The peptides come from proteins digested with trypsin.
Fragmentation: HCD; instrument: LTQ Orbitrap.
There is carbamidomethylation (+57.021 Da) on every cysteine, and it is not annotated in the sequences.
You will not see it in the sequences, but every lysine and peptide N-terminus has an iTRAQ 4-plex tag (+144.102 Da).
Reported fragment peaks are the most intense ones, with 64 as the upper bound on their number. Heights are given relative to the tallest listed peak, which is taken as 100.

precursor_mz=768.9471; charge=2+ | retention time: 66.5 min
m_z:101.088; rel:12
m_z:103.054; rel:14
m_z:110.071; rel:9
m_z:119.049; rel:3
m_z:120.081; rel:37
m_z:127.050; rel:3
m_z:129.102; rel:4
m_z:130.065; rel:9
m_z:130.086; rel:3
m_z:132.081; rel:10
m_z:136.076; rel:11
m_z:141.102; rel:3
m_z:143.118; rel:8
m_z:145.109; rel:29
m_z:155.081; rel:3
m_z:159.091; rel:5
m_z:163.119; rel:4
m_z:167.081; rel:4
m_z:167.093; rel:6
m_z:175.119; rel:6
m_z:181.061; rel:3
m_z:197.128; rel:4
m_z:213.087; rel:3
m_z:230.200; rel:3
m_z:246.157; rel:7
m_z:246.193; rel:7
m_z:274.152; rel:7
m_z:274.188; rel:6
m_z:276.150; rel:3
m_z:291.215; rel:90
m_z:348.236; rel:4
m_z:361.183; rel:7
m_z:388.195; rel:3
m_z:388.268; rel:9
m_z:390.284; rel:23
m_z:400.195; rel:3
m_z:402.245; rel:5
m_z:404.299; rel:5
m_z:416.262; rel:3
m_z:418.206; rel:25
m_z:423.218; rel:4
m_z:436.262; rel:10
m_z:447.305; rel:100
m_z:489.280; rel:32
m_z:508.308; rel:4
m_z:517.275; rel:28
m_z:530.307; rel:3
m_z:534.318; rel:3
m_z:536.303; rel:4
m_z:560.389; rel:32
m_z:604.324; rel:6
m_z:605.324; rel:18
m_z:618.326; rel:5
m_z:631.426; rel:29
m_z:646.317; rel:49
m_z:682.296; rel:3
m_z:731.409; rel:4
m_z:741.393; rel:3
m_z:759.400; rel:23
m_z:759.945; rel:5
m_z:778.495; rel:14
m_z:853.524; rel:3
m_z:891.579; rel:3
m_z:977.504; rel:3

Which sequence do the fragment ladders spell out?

At charge 2+, a precursor m/z of 768.9471 gives a neutral mass of 1535.880 Da.

Reading the y ions from the C-terminus, with water plus a proton (19.018) as the start:
y1 291.215: +272.197 = K(+144.10)
y2 390.284: +99.069 = V
y3 447.305: +57.021 = G
y4 560.389: +113.084 = L/I
y5 631.426: +71.037 = A
y6 778.495: +147.069 = F
y7 891.579: +113.084 = L/I
How far from the last y ion to MH+? 645.31 = a gap of unknown composition

b ladder as read from the N-terminus, with a proton (1.007) as the base:
b1 274.152: +273.145 = E with the terminal +144.10
b2 361.183: +87.031 = S
b3 418.206: +57.023 = G
b4 517.275: +99.069 = V
b5 646.317: +129.042 = E
b6 759.400: +113.083 = L/I
b8 977.504: +218.104 = possibly A + F

The peptide assignment is ESGVELFAIGVK, for which the calculated mass is 1535.880 Da. The ladders do not distinguish L from I.

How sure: 0.99
Annotation: [(120.08, "F immonium"), (145.11, "whole tag"), (246.16, "a1"), (274.15, "b1"), (274.19, "y1-NH3"), (291.22, "y1"), (361.18, "b2"), (390.28, "y2"), (400.20, "b3-H2O"), (418.21, "b3"), (447.31, "y3"), (489.28, "a4"), (517.28, "b4"), (560.39, "y4"), (618.33, "a5"), (631.43, "y5"), (646.32, "b5"), (731.41, "a6"), (741.39, "b6-H2O"), (759.40, "b6"), (759.95, "p-H2O++"), (778.50, "y6"), (891.58, "y7"), (977.50, "b8")]